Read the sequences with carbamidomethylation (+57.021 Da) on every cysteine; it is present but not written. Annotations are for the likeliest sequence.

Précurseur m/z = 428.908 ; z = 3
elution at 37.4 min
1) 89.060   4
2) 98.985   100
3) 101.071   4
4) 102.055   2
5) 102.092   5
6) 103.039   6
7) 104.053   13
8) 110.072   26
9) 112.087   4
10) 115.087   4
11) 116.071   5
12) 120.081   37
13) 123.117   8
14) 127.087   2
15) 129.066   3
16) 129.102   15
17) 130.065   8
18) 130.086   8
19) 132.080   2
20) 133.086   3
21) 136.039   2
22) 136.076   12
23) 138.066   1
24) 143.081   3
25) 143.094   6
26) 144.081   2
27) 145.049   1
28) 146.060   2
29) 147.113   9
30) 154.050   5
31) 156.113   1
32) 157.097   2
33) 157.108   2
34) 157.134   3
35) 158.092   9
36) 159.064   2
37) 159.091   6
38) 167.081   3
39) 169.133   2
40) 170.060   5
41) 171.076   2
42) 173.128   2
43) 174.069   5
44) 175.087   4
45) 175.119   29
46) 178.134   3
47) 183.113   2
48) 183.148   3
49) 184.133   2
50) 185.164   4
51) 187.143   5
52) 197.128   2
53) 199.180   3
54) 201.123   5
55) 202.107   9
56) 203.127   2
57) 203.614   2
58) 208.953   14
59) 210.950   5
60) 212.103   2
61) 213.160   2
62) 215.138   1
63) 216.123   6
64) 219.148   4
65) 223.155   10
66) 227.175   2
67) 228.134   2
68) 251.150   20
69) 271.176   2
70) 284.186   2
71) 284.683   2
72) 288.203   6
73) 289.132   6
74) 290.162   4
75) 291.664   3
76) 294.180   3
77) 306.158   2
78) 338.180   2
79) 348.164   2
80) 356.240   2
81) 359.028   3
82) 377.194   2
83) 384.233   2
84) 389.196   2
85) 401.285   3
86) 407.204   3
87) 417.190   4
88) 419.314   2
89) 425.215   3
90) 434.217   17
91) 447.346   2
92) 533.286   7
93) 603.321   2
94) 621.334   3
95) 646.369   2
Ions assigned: y(1) 175.119 | y(2) 306.158 | y(3) 377.194 | y(4) 434.217 | y(5) 533.286 | y(6) 646.369 | b(2) 251.150 | b(3) 338.180 | b(4) 425.215 | y(1)-H2O 157.108 | y(1)-NH3 158.092 | y(2)-NH3 289.132 | y(4)-NH3 417.190 | b(4)-H2O 407.204 | b(6)-H2O 621.334 | a(2) 223.155 | internal VGA 228.134 | imm(M) 104.053 | imm(H) 110.072 | imm(R-NH3) 112.087
Shortlist:
- HLSSLTLVGAMR [0.99]
Modifications: none | Calculated monoisotopic mass: 1283.7020 Da | Explained intensity: 28% | From protein: Fibrocystin (PKHD1, P08F94) | Residues: 2216-2227 | Taxon: Homo sapiens | Order taken from the database: H1-L2, L5-T6

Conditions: The sample was obtained from Homo sapiens. Recorded for this sample: material: urinary exosomes. Protein digestion was performed with trypsin. Fragmented using HCD.